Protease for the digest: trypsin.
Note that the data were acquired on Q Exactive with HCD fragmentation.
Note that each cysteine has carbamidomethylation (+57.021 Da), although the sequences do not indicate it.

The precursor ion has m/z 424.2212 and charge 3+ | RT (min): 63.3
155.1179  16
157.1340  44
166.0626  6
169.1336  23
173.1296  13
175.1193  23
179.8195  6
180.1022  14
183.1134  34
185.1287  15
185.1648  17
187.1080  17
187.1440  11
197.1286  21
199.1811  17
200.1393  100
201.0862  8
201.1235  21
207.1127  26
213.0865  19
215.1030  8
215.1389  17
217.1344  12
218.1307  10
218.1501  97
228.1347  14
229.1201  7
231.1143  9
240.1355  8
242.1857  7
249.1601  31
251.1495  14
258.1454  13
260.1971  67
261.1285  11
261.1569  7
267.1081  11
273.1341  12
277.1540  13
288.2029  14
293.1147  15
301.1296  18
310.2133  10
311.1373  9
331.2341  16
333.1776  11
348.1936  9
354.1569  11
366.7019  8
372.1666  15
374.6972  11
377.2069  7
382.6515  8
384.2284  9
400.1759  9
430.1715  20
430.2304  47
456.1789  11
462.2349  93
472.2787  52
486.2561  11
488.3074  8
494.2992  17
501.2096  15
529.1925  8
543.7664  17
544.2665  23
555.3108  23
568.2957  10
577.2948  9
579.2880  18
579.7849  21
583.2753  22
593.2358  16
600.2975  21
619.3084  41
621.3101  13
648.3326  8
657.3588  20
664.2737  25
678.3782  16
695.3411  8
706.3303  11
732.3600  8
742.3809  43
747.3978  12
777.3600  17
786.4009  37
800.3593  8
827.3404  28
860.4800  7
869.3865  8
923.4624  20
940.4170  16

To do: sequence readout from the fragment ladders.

The precursor sits at m/z 424.2212 with charge 3+, so the neutral mass is 1269.642 Da.

y ions, from the C-terminus, starting at water plus a proton (19.018):
y2 218.1501: +199.1323 = possibly A + K (order not shown)
y3 331.2341: +113.0840 = L/I
y4 494.2992: +163.0651 = Y
y5 657.3588: +163.0596 = Y
y6 786.4009: +129.0421 = E
y7 923.4624: +137.0615 = H
MH+ minus the last y ion: 347.19 = a gap, left open

In the b series, reading runs from the N-terminus and begins at a proton (1.007):
b2 185.1287: +184.1214 = possibly A + L/I (order not shown)
b3 348.1936: +163.0649 = Y
b 777.3600: +429.1664 = a gap, left open
b 940.4170: +163.0570 = Y
The gap from the last b ion to the whole peptide (MH+, less water) is 312.22, which corresponds to a gap consistent with R + R

Result: [184.1214]YHEYYL[199.1323], incomplete where a mass is shown. Read L as L or I.

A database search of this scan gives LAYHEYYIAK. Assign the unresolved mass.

184.1214 = LA (calculated 184.121)
199.1323 = AK (calculated 199.132)
Its calculated mass is 1269.639 Da, and the precursor gives 1269.642.

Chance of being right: 0.99
What each peak is:
* 200.1393 = y2-H2O
* 218.1501 = y2
* 462.2349 = y7^2
* 157.1340 = a2
* 786.4009 = y6
* 544.2665 = y8^2 isotope
* 201.1235 = y2-NH3
* 579.7849 = y9^2 isotope
* 657.3588 = y5
* 430.1715 = int YHE
* 923.4624 = y7
* 579.2880 = y9^2
* 494.2992 = y4
* 543.7664 = y8^2
* 777.3600 = b6
* 331.2341 = y3
* 940.4170 = b7
* 593.2358 = int YHEY
* 501.2096 = int AYHE
* 185.1287 = b2
* 372.1666 = int AYH
* 456.1789 = int EYY
* 348.1936 = b3